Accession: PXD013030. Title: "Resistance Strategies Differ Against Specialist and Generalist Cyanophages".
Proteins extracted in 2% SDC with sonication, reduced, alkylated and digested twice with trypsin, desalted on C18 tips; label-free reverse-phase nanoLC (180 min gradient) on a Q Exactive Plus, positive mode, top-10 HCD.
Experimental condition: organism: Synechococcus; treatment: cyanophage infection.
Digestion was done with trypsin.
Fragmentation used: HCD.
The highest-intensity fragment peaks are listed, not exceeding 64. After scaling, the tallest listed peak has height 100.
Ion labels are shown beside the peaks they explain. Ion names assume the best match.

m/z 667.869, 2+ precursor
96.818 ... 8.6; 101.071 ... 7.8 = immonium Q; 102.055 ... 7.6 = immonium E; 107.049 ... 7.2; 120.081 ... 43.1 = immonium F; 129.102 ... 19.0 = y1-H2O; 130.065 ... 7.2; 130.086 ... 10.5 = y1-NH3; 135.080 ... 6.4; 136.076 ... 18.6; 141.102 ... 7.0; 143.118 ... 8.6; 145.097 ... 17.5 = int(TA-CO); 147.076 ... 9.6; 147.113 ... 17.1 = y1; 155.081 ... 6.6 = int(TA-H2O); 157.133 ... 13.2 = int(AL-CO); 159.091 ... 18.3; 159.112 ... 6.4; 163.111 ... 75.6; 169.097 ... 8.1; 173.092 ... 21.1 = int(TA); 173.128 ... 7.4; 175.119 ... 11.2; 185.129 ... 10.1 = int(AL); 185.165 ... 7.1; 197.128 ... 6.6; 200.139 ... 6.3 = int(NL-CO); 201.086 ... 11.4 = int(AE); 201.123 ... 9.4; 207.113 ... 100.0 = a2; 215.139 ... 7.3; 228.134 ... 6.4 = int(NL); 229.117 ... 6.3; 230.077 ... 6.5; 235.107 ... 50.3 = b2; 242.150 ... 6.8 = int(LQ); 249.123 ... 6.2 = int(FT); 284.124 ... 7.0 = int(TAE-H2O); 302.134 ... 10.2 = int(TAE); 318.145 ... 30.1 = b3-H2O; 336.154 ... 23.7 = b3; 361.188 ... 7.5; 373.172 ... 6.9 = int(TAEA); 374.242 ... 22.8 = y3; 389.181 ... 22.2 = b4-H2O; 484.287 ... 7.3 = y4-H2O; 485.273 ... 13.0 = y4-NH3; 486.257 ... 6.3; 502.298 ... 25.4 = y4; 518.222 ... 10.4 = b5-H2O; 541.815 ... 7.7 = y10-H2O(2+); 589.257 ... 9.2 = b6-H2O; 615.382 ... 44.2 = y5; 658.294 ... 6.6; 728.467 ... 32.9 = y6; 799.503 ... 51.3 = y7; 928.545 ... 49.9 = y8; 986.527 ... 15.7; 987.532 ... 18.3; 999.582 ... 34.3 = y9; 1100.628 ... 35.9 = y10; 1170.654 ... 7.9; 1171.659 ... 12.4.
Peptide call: SFTAEALLQNLK (99%)
PTMs: none | Formula: C60H99N15O19 | Theoretical neutral mass: 1333.7242 Da | Intensity explained: 72% | Bond coverage: 9 of 11 | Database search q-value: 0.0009 | Termini: one end was not made by the enzyme | Stretches of unproven order: S1-F2, N10-L11